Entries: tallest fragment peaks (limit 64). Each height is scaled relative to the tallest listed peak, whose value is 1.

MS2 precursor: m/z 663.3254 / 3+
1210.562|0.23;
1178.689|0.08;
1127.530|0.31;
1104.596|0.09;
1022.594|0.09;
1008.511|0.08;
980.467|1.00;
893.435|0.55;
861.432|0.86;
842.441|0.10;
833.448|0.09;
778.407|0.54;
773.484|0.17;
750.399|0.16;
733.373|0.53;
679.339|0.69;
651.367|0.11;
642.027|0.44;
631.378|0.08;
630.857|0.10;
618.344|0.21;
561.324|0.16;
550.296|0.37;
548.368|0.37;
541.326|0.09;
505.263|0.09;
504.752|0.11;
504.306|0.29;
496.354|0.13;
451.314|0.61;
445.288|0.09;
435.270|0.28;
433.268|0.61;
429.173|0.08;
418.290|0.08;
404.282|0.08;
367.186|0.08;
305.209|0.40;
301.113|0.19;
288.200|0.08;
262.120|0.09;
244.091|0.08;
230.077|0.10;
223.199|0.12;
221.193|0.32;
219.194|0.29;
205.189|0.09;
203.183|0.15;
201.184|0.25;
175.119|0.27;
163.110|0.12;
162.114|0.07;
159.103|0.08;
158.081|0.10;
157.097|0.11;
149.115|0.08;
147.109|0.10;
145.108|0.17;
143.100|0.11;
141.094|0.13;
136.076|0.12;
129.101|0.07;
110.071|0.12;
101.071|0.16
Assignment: [+304.2054]-QAGGDQFSDVEDFLR
Match probability: 99%
Could also be: none
PTMs: an iTRAQ 8-plex tag on the N-terminus | Chemical formula: C79[13C]7H130N23[15N]O30 | Calculated monoisotopic mass: 1986.9590 Da | Intensity explained: 57% | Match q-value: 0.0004 | Protein: ATP-grasp domain-containing protein (PHATRDRAFT_37283, B7G2N1) | Protein positions: 234-248 | Precursor neutral mass: 1986.954 Da | Order not fixed by the main ion series: none
Identified fragments: 101.071 -> imm. Q, 175.119 -> y1, 230.077 -> internal-GGD, 244.091 -> internal-DQ, 288.200 -> y2, 301.113 -> internal-GDQ, 305.209 -> whole tag, 433.268 -> b1, 435.270 -> y3, 504.306 -> b2, 550.296 -> y4, 561.324 -> b3, 618.344 -> b4, 679.339 -> y5, 733.373 -> b5, 778.407 -> y6, 861.432 -> b6, 893.435 -> y7, 980.467 -> y8, 1008.511 -> b7, 1127.530 -> y9, 1210.562 -> b9

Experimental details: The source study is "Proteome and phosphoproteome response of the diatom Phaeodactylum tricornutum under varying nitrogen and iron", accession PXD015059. Biological source: Phaeodactylum tricornutum. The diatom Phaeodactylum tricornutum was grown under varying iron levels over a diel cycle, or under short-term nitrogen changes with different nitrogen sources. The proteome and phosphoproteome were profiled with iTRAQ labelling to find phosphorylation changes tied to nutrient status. Experimental condition: material: cells. Proteins were cut into peptides with trypsin. Analysis was carried out on LTQ Orbitrap Velos.